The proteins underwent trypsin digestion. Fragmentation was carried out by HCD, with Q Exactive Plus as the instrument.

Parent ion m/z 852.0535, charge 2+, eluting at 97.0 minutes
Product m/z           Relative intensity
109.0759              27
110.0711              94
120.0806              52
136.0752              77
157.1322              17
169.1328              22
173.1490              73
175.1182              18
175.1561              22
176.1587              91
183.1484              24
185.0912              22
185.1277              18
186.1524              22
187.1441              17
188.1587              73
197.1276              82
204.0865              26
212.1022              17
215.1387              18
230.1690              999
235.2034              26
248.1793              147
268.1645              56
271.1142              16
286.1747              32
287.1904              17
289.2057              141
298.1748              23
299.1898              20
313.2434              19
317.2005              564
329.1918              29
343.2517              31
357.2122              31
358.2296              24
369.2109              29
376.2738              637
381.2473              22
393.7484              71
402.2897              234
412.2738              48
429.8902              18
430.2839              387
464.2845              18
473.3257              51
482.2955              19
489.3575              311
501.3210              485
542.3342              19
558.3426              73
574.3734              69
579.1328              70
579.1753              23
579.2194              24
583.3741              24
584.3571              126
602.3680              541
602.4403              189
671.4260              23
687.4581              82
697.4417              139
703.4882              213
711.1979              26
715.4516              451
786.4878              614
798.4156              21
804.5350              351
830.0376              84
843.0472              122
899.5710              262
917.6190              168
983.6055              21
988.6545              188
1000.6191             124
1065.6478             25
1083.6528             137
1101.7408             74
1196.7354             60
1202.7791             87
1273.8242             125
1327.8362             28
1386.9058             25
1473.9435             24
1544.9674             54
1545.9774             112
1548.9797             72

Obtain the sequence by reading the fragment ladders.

Precursor: m/z 852.0535; charge: 2+; neutral mass: 1702.092 Da.

Here is the y series, read from the C-terminus and starting from water plus a proton (19.018):
y1 376.2738: +357.2560 = K(+229.16)
y2 489.3575: +113.0837 = L/I
y3 602.4403: +113.0828 = L/I
y4 703.4882: +101.0479 = T
y5 804.5350: +101.0468 = T
y6 917.6190: +113.0840 = L/I
y7 988.6545: +71.0355 = A
y8 1101.7408: +113.0863 = L/I
y9 1202.7791: +101.0383 = T
y10 1273.8242: +71.0451 = A
y11 1386.9058: +113.0816 = L/I
Remainder from the last y ion to MH+: 316.19 = S with the terminal +229.16

b ladder as read from the N-terminus, with a proton (1.007) as the base:
b1 317.2005: +316.1932 = S with the terminal +229.16
b2 430.2839: +113.0834 = L/I
b3 501.3210: +71.0371 = A
b4 602.3680: +101.0470 = T
b5 715.4516: +113.0836 = L/I
b6 786.4878: +71.0362 = A
b7 899.5710: +113.0832 = L/I
b8 1000.6191: +101.0481 = T
b(n) 1327.8362: +327.2171 = a gap, not read here
Subtract the last b ion from the whole peptide (MH+, less water): 357.25 = K(+229.16)

For the matched peptide, (tmt)-SIATLAITTLLK(tmt), the calculated mass is 1702.101 Da. Caveat: nothing in these steps tells L from I.

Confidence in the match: secure, 99%
Labelled peaks: y1 at 376.2738, y2 at 489.3575, y3 at 602.4403, y4 at 703.4882, y5 at 804.5350, y6 at 917.6190, y7 at 988.6545, y8 at 1101.7408, y9 at 1202.7791, y10 at 1273.8242, y11 at 1386.9058, b1 at 317.2005, b2 at 430.2839, b3 at 501.3210, b4 at 602.3680, b5 at 715.4516, b6 at 786.4878, b7 at 899.5710, b8 at 1000.6191, b11 at 1327.8362, b2-H2O at 412.2738, b4-H2O at 584.3571, b5-H2O at 697.4417, b9-H2O at 1083.6528, b10-H2O at 1196.7354, a1 at 289.2057, a2 at 402.2897, a3 at 473.3257, a4 at 574.3734, a5 at 687.4581, precursor-H2O²⁺ at 843.0472, int. IA-CO at 157.1322, int. IA at 185.1277, int. TL-CO at 187.1441, int. TL-H2O at 197.1276, int. TL at 215.1387, int. IAT-H2O at 268.1645, int. IAT at 286.1747, int. ATLA at 357.2122, tag ion at 230.1690